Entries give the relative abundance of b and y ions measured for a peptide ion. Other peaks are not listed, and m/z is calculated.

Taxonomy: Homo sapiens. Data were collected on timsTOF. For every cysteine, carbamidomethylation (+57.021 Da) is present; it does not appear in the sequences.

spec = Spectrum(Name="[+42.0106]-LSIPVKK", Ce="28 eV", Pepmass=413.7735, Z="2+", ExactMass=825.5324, mz=[243.134, 275.208, 374.276, 471.329, 584.413, 680.434], intensity=[9, 35, 29, 100, 39, 13], assignment=["b2", "y2", "y3", "y4", "y5", "b6"])

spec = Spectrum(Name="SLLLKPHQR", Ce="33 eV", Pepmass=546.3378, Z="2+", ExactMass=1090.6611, mz=[314.207, 537.289, 665.384, 778.468, 891.552], intensity=[38, 100, 49, 56, 36], assignment=["b3", "y4", "y5", "y6", "y7"])

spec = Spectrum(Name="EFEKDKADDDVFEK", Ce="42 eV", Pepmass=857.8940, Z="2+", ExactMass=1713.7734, mz=[277.118, 423.224, 522.292, 534.256, 637.319, 649.283, 752.346, 867.373, 938.410, 1066.505, 1181.532, 1309.627, 1438.670], intensity=[48, 100, 67, 9, 67, 47, 38, 27, 51, 49, 26, 35, 19], assignment=["b2", "y3", "y4", "b4", "y5", "b5", "y6", "y7", "y8", "y9", "y10", "y11", "y12"])